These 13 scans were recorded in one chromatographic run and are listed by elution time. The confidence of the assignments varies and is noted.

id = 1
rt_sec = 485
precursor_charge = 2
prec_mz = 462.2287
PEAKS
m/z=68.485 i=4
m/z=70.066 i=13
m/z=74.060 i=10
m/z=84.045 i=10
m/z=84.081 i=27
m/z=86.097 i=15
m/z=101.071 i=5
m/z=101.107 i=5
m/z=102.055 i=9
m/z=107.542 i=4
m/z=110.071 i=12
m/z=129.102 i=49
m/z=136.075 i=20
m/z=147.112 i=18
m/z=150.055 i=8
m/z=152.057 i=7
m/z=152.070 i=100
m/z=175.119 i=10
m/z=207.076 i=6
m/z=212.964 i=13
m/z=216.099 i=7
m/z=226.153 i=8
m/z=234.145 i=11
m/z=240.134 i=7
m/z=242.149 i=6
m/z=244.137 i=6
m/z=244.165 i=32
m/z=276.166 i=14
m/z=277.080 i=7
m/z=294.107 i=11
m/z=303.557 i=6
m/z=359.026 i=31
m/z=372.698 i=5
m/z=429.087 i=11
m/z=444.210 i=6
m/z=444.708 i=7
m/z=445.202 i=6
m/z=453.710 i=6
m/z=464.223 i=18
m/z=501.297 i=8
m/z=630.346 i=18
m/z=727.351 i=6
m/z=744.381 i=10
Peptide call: no peptide assigned

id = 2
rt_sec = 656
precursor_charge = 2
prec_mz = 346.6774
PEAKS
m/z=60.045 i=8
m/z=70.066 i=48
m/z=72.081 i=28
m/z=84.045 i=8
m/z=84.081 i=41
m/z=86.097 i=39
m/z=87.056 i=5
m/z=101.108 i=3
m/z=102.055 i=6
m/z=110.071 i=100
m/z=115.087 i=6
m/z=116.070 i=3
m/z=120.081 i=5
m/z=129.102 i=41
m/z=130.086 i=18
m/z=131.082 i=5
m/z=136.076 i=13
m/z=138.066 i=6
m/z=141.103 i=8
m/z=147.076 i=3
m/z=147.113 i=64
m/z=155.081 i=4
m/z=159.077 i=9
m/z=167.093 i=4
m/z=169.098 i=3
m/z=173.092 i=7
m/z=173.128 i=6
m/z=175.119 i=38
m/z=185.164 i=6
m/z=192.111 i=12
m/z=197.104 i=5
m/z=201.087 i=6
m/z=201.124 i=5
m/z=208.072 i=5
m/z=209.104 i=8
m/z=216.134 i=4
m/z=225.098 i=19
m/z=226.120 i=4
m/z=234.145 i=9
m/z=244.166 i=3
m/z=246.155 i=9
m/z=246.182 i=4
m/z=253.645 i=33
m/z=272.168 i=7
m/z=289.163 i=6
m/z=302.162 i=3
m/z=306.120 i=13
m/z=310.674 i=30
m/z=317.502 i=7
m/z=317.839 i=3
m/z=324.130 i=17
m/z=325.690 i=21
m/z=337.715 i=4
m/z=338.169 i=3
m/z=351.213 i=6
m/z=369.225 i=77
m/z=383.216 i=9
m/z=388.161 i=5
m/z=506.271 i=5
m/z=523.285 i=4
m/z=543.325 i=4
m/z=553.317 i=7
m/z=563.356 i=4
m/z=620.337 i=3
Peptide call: no reliable match

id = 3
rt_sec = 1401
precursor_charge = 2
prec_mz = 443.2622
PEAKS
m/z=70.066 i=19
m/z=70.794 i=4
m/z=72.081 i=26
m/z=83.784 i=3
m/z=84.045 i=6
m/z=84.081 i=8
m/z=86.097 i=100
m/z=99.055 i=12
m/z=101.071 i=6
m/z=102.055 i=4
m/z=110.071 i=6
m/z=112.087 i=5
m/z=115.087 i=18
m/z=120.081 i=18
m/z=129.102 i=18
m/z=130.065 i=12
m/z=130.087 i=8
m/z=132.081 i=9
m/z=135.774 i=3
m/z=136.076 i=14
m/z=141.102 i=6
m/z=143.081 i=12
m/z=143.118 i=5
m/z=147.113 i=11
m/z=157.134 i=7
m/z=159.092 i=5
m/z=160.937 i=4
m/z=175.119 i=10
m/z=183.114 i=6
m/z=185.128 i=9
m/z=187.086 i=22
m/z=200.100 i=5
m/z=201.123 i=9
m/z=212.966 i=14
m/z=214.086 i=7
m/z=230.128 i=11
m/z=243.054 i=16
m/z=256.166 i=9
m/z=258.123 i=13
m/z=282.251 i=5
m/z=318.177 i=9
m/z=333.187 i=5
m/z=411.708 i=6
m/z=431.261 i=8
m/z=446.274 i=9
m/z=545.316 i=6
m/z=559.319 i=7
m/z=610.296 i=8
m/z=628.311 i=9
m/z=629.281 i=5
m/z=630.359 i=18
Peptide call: AAIAQLNGK (0.90)
Error: +2.1 ppm; Intensity explained: 42%; Cleavages seen: 6 of 8; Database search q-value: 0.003
Peak annotations:
* 147.11 = y1
* 318.18 = y3
* 431.26 = y4
* 559.32 = y5
* 630.36 = y6
* 143.08 = b2
* 256.17 = b3
* 129.10 = y1-H2O
* 130.09 = y1-NH3
* 115.09 = a2
* 84.05 = imm(Q-NH3)
* 84.08 = imm(K-NH3)
* 86.10 = imm(L/I)
* 101.07 = imm(Q)

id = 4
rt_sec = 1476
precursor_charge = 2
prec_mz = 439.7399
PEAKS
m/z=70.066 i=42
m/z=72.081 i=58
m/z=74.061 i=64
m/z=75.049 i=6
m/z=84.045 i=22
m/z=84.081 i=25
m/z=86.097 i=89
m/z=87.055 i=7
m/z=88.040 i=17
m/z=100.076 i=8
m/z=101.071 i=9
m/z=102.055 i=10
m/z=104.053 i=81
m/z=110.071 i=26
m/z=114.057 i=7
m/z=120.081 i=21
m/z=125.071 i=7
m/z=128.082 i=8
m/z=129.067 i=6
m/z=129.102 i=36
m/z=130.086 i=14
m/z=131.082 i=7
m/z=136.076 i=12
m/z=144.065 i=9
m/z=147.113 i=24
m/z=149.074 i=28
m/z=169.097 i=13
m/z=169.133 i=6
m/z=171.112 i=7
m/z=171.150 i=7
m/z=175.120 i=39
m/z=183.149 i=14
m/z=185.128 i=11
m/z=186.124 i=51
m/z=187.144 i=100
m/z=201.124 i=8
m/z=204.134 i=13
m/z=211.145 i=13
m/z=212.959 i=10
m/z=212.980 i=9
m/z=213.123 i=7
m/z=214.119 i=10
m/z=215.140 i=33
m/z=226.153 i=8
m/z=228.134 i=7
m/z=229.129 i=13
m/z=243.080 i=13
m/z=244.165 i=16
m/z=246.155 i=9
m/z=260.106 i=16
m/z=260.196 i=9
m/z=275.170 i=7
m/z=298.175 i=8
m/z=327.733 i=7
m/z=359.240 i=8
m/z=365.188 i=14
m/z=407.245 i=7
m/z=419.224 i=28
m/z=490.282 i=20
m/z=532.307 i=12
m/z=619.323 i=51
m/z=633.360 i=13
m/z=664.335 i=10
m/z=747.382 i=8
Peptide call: none found

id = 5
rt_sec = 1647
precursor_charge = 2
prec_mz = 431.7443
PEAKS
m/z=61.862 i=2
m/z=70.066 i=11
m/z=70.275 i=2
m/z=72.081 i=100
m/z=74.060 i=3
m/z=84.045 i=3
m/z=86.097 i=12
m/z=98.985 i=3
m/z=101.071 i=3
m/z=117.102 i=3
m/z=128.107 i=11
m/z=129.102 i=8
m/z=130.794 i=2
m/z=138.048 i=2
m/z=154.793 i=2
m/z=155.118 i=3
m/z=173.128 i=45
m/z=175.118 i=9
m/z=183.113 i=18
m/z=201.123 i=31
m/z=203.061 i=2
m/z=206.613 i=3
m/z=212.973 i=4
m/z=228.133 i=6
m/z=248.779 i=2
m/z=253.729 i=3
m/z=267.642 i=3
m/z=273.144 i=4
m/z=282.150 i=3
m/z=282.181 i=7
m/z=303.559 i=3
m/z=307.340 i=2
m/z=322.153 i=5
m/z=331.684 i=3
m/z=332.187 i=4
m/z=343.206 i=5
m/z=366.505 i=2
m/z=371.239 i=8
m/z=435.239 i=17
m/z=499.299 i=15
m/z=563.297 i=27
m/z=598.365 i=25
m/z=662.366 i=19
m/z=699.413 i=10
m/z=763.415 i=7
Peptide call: VTVQLM(+15.99)R (0.95)
Error: -0.2 ppm; Intensity explained: 81%; Cleavages seen: 6 of 6; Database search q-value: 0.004
Peak annotations:
* 175.12 = y1
* 322.15 = y2
* 435.24 = y3
* 563.30 = y4
* 282.15 = y4++
* 662.37 = y5
* 331.68 = y5++
* 763.42 = y6
* 201.12 = b2
* 371.24 = y3-CH4SO
* 499.30 = y4-CH4SO
* 598.37 = y5-CH4SO
* 699.41 = y6-CH4SO
* 183.11 = b2-H2O
* 282.18 = b3-H2O
* 173.13 = a2
* 228.13 = internal VQ
* 72.08 = imm(V)
* 74.06 = imm(T)
* 84.05 = imm(Q-NH3)
* 86.10 = imm(L/I)
* 101.07 = imm(Q)

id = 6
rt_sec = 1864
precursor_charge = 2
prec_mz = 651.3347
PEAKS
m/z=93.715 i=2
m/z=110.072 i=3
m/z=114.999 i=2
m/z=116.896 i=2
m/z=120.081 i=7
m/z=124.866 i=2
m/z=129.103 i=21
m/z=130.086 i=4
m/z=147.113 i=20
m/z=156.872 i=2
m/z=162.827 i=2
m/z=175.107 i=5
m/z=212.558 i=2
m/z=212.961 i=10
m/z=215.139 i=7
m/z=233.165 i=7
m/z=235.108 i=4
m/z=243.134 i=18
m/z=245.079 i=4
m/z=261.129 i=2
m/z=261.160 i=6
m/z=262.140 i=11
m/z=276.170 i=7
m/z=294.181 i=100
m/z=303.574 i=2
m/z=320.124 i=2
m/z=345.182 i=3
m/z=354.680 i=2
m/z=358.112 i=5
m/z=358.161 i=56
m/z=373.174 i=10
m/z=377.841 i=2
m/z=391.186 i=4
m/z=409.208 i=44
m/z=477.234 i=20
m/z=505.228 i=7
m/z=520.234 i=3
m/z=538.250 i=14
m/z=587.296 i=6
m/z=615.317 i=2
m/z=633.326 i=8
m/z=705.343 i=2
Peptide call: none found

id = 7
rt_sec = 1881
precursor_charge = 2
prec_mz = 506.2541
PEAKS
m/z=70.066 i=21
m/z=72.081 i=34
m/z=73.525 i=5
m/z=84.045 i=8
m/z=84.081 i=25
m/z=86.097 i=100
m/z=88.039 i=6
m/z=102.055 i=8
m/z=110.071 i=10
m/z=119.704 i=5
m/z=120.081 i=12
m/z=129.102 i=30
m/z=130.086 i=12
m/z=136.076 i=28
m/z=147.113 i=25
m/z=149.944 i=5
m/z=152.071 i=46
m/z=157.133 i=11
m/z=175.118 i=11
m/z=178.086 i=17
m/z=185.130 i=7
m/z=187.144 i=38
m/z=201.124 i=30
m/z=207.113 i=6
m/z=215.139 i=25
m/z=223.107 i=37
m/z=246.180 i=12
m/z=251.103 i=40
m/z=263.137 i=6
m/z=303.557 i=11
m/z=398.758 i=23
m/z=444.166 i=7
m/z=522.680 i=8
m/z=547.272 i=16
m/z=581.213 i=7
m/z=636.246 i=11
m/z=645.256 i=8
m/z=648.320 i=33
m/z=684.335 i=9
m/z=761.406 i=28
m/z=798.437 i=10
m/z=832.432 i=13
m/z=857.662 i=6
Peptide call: unassigned

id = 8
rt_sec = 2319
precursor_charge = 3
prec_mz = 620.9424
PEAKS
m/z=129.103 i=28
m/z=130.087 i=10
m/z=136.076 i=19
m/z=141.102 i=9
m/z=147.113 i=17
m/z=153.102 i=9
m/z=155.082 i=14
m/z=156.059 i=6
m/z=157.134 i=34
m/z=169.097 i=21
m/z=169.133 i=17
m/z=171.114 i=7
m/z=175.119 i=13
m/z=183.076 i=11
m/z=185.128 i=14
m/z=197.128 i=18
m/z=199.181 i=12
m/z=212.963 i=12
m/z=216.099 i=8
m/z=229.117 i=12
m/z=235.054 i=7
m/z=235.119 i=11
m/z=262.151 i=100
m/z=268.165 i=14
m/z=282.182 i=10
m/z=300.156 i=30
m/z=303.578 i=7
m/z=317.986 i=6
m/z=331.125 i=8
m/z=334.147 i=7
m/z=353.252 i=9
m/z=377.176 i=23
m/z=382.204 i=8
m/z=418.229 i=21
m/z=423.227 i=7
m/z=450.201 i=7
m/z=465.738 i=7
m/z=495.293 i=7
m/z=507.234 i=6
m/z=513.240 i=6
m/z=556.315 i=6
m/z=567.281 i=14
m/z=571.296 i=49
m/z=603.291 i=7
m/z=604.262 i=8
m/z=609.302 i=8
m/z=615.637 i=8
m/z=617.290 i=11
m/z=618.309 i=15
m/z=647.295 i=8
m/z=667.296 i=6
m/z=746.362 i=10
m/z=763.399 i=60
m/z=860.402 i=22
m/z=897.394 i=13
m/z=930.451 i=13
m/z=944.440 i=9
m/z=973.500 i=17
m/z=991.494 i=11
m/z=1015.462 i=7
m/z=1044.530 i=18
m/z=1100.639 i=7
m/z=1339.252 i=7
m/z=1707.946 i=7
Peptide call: not identified

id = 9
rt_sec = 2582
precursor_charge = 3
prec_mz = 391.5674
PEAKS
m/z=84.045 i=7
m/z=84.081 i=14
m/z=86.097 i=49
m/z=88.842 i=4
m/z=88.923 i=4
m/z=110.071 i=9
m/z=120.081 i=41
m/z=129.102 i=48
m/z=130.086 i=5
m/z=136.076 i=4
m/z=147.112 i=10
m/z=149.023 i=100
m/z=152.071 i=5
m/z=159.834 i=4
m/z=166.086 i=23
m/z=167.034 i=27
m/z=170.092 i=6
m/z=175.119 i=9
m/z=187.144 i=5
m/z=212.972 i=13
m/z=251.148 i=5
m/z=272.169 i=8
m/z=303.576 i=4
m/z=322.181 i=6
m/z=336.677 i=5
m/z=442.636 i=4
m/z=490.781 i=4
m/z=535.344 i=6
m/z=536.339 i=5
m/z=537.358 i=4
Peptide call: no confident match

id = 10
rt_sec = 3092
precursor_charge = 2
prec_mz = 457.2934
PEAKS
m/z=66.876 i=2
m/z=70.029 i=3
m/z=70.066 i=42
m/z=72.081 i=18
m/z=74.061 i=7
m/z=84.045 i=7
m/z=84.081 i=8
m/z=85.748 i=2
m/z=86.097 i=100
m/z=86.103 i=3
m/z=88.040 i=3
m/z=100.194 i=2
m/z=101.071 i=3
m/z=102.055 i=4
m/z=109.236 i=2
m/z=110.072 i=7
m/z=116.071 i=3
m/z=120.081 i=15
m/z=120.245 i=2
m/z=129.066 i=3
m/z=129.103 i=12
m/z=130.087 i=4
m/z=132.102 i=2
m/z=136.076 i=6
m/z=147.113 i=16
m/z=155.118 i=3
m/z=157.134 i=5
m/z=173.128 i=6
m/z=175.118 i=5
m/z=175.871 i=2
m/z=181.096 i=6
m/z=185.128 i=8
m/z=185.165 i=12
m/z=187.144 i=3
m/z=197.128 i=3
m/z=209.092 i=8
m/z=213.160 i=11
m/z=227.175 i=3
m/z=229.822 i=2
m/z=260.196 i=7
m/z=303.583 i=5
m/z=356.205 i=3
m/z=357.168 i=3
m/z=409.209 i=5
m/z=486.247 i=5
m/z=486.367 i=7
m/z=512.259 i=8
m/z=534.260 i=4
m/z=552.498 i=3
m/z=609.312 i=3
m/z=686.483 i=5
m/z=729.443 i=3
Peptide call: unidentified

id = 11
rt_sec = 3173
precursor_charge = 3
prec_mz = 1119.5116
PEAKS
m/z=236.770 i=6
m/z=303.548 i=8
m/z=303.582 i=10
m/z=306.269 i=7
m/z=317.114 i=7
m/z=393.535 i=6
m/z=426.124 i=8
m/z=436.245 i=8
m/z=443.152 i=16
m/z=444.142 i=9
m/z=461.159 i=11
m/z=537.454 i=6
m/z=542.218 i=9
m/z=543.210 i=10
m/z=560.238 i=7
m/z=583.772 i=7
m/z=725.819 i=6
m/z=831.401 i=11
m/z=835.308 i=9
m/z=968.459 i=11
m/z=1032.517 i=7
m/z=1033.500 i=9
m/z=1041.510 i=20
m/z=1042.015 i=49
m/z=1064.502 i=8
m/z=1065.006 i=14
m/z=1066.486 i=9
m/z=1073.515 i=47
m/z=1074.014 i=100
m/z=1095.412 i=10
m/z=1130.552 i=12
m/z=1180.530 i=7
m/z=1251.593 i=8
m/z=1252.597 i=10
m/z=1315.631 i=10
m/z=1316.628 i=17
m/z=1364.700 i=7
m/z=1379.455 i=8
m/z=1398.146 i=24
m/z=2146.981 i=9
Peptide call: none found

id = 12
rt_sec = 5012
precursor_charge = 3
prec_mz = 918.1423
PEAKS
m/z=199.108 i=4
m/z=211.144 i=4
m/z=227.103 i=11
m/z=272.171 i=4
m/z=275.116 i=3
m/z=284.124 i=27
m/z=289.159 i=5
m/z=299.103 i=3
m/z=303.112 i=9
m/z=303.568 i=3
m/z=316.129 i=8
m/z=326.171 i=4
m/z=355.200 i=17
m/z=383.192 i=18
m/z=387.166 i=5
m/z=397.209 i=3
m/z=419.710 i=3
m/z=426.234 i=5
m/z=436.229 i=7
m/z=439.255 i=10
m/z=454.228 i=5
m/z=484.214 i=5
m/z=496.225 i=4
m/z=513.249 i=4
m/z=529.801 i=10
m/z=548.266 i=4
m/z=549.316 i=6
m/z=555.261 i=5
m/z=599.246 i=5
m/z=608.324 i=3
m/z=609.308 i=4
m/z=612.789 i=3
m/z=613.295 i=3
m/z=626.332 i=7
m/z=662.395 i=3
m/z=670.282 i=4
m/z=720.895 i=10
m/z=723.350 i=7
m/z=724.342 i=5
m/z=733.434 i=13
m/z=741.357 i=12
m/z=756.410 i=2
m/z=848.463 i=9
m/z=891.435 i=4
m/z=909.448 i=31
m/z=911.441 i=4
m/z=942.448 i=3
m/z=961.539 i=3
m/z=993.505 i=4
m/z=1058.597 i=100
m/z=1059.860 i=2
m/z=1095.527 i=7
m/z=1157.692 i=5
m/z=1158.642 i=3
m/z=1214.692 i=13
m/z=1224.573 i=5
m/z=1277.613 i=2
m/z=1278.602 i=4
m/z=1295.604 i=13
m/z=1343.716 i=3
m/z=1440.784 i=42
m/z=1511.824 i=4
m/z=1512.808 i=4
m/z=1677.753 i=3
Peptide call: no reliable match

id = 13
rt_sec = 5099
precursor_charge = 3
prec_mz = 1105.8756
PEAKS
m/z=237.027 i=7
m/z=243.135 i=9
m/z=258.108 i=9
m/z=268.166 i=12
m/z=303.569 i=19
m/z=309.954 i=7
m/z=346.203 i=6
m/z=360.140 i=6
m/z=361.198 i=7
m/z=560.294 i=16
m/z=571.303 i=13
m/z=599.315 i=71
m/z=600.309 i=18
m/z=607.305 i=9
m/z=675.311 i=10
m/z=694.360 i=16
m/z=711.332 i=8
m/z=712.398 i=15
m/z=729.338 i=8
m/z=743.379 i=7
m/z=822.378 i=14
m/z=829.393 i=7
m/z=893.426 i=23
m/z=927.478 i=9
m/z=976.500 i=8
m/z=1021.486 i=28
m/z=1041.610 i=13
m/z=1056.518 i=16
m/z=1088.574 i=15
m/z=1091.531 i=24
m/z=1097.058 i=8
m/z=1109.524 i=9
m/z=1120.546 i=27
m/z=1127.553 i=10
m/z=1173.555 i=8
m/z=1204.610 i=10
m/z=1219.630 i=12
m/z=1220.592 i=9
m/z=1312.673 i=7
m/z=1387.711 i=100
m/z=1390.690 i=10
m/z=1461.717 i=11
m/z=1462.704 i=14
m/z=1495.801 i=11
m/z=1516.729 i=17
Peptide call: unidentified

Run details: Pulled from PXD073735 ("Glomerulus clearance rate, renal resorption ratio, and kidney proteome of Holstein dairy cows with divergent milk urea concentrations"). Derived from Bos taurus. Proteolysis: trypsin. Data were collected on Q Exactive HF.